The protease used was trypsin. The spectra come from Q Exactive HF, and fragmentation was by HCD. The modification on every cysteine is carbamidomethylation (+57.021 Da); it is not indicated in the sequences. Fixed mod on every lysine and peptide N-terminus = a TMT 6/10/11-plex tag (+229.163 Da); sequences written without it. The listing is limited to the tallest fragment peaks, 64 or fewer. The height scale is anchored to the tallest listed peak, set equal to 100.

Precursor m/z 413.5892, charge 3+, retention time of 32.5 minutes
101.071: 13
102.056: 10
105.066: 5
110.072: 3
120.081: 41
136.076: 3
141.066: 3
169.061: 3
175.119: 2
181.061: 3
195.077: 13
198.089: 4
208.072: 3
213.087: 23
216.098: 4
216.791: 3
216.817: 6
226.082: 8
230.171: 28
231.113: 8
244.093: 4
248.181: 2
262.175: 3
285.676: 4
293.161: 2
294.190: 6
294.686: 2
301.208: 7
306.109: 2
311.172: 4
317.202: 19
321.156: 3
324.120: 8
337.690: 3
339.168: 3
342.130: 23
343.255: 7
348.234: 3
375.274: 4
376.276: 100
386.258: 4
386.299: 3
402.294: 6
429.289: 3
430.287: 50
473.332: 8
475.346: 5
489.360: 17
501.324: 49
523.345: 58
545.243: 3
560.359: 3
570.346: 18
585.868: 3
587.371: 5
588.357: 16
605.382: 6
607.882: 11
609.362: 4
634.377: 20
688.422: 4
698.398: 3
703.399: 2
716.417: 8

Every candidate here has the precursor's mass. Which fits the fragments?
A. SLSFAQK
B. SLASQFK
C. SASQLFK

Result: B, SLASQFK.

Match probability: 0.99
Fragment assignments: 376.276 = y1 | 523.345 = y2 | 430.287 = b2 | 501.324 = b3 | 120.081 = Imm-F | 230.171 = intact tag | 634.377 = y3-NH3 | 317.202 = b1 | 570.346 = b4-H2O | 588.357 = b4 | 101.071 = Imm-Q | 473.332 = a3 | 716.417 = b5 | 402.294 = a2 | 216.098 = internal SQ | 688.422 = a5 | 198.089 = internal SQ-H2O | 262.175 = y2^2+ | 560.359 = a4 | 698.398 = b5-H2O